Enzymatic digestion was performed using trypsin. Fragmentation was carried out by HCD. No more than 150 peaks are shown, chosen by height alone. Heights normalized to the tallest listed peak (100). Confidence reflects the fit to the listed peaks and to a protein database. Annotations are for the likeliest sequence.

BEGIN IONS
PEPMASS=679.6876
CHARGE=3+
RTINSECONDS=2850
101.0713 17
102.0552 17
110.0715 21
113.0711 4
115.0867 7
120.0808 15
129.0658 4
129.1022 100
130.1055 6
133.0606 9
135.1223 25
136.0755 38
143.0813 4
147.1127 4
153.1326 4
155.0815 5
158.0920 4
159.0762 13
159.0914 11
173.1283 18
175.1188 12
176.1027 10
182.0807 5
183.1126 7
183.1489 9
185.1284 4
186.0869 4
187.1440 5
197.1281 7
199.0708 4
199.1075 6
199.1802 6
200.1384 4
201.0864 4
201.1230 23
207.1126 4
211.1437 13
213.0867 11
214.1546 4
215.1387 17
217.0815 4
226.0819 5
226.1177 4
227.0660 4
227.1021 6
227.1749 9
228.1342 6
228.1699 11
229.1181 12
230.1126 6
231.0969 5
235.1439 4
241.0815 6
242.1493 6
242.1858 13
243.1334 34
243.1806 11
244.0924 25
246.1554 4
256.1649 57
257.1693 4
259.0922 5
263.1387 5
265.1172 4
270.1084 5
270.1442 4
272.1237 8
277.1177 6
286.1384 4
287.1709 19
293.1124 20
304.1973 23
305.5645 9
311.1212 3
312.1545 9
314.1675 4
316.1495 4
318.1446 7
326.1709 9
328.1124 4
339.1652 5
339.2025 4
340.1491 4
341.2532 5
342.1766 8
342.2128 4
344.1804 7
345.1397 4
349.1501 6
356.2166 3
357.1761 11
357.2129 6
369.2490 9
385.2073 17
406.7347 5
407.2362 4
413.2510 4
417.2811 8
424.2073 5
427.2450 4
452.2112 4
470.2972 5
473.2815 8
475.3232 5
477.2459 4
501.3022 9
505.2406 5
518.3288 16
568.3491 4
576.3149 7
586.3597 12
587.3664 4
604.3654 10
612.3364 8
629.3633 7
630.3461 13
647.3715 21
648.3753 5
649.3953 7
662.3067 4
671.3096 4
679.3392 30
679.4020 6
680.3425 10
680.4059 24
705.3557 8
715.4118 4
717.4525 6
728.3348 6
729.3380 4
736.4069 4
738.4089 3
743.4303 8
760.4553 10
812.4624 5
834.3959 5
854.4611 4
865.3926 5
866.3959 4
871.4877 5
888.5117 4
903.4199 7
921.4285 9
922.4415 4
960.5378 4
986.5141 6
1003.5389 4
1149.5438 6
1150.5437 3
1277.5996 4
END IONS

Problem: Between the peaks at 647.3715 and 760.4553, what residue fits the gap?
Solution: Here the gap is 113.0838, a match for leucine or isoleucine (L/I) with its residue mass of 113.0841.

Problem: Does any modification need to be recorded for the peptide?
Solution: Yes, it is modified: citrullination on R17.

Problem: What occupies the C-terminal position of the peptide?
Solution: R, that is, arginine.

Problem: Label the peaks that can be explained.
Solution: 176.1027 (y1); 304.1973 (y2); 417.2811 (y3); 518.3288 (y4); 647.3715 (y5); 760.4553 (y6); 888.5117 (y7); 1003.5389 (y8); 228.1699 (b2); 342.2128 (b3); 413.2510 (b4); 576.3149 (b5); 705.3557 (b6); 834.3959 (b7); 921.4285 (b8); 1149.5438 (b10); 1277.5996 (b11); 158.0920 (y1-H2O); 159.0762 (y1-NH3); 287.1709 (y2-NH3); 501.3022 (y4-NH3); 629.3633 (y5-H2O); 630.3461 (y5-NH3); 743.4303 (y6-NH3); 871.4877 (y7-NH3); 986.5141 (y8-NH3); 211.1437 (b2-NH3); 903.4199 (b8-H2O); 452.2112 (b8-H2O++); 316.1495 (internal SLD); 326.1709 (internal LET-H2O); 344.1804 (internal LET); 349.1501 (internal NAY); 357.1761 (internal LDQ); 477.2459 (internal KNAY); 101.0713 (imm. Q); 102.0552 (imm. E); 136.0755 (imm. Y); 648.3753 (y5 isotope); 1150.5437 (b10 isotope)

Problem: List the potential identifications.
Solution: VKNAYEESLDQLETLKR[+0.9840] (confidence 0.90)

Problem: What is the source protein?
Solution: Myosin-4 (Myh4, Q5SX39), residues 1488 to 1504.

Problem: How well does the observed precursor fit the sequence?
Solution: The deviation from the calculated m/z of 679.6881 is -0.8 ppm.

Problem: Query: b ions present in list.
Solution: b2, b3, b4, b5, b6, b7, b8, b10 and b11.